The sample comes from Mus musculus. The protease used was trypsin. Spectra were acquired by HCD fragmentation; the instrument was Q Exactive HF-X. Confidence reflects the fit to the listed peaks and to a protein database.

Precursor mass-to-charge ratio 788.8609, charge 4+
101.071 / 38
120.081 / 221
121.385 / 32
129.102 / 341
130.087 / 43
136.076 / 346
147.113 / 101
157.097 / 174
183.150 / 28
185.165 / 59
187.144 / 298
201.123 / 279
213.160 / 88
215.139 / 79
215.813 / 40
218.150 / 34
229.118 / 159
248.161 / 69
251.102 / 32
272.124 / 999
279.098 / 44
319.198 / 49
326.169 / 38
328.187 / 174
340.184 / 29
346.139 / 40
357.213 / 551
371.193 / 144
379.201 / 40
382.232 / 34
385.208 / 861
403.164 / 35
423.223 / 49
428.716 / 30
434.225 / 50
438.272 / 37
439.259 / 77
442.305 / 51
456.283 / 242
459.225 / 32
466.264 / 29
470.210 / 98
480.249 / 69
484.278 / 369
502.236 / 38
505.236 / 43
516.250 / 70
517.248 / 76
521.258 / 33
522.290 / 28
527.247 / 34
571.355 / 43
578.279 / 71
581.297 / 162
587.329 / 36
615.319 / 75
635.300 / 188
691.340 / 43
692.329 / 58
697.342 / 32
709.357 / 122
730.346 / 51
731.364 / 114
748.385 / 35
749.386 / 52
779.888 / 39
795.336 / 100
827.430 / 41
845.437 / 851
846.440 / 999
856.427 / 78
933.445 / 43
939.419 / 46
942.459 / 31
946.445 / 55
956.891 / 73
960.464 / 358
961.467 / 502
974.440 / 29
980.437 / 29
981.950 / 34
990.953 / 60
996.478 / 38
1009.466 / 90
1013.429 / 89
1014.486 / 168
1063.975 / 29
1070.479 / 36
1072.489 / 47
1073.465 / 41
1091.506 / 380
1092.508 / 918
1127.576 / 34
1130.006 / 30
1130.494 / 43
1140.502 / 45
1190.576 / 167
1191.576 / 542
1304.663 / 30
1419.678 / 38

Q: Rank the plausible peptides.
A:
1. TIKVEC[Carbamidomethyl]YDYDNDGSHDLIGTFQTTMTK (confidence 0.99)

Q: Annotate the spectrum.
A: 147.113 -> y1 | 248.161 -> y2 | 379.201 -> y3 | 480.249 -> y4 | 581.297 -> y5 | 709.357 -> y6 | 856.427 -> y7 | 428.716 -> y7^2 | 1014.486 -> y9 | 1127.576 -> y10 | 933.445 -> y17^2 | 990.953 -> y18^2 | 1072.489 -> y19^2 | 1130.006 -> y20^2 | 215.139 -> b2 | 442.305 -> b4 | 1009.466 -> b8 | 505.236 -> b8^2 | 956.891 -> b16^2 | 1013.429 -> b17^2 | 129.102 -> y1-H2O | 130.087 -> y1-NH3 | 691.340 -> y6-H2O | 692.329 -> y6-NH3 | 996.478 -> y9-H2O | 981.950 -> y18-H2O^2 | 1063.975 -> y19-NH3^2 | 1140.502 -> b20-NH3^2 | 187.144 -> a2 | 101.071 -> immonium Q | 120.081 -> immonium F | 136.076 -> immonium Y
Probable co-eluting peptide: GVDIVMDPLGGSDTAK [z=2] - 157.097 -> b2 | 218.150 -> y2 | 272.124 -> b3 | 319.198 -> y3 | 385.208 -> b4 | 434.225 -> y4 | 484.278 -> b5 | 521.258 -> y5 | 578.279 -> y6 | 615.319 -> b6 | 635.300 -> y7 | 730.346 -> b7 | 748.385 -> y8 | 845.437 -> y9 | 960.464 -> y10 | 1091.506 -> y11 | 1190.576 -> y12